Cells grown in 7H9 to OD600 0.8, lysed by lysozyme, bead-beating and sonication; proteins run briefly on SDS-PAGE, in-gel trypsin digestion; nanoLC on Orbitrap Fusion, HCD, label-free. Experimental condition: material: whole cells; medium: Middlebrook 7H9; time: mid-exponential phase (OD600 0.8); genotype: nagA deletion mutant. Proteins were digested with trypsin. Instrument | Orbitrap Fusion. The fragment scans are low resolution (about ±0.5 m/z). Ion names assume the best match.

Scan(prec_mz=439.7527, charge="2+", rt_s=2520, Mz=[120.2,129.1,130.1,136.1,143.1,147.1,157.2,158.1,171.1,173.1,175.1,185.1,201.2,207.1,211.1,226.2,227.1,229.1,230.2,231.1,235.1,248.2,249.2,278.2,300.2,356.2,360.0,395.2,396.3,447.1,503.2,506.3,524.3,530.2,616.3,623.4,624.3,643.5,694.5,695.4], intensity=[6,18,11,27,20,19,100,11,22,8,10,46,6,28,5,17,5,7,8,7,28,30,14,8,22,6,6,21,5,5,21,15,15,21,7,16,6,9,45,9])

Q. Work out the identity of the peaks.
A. y(1) 147.1, y(2) 248.2, y(3) 395.2, y(4) 524.3, y(5) 623.4, y(6) 694.5, b(2) 185.1, y(1)-H2O 129.1, y(2)-H2O 230.2, y(4)-H2O 506.3, a(2) 157.2, imm(F) 120.2, y(3) iso1 396.3, y(5) iso1 624.3, y(6) iso1 695.4

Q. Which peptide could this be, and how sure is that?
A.
1. ALAVEFTK (confidence 99%)

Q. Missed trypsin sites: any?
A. There are none.

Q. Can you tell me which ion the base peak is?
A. m/z 157.2: a(2), the first 2 residues (AL), charge 1+, minus CO.

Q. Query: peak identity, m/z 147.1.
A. m/z 147.1 is labelled y(1), which refers to the last residue (K), charge 1+.

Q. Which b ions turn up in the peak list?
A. b2.